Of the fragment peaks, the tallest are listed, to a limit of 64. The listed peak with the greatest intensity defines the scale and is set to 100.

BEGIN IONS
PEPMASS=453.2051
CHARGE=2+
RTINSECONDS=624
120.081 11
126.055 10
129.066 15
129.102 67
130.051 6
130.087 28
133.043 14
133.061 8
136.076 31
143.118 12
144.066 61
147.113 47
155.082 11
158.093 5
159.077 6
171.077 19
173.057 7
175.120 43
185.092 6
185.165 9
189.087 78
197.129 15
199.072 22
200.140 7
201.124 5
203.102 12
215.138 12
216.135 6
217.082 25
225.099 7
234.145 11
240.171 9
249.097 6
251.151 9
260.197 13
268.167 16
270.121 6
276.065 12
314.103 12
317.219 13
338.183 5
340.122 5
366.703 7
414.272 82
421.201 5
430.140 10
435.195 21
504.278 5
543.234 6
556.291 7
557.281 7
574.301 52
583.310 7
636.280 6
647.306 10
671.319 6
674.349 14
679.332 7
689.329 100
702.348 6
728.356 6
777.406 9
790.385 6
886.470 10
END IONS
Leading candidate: DTDC[Carbamidomethyl]PGIK (near certain, 99%)
Calculated mass: 904.3960 Da | Explained intensity: 56% | Cleavages seen: 7 of 7
Fragment assignments: 147.113 y1, 260.197 y2, 317.219 y3, 414.272 y4, 574.301 y5, 689.329 y6, 790.385 y7, 217.082 b2, 129.102 y1-H2O, 130.087 y1-NH3, 557.281 y5-NH3, 671.319 y6-H2O, 199.072 b2-H2O, 314.103 b3-H2O, 189.087 a2, 155.082 internal-PG, 268.167 internal-PGI, 276.065 internal-DC[Carbamidomethyl], 430.140 internal-DC[Carbamidomethyl]PG, 133.043 Imm-C(cam)

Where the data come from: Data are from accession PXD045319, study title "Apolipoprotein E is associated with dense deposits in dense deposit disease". Sample: Homo sapiens. The sample: material: laser-microdissected glomeruli (FFPE kidney biopsy). Proteins were proteolysed with trypsin.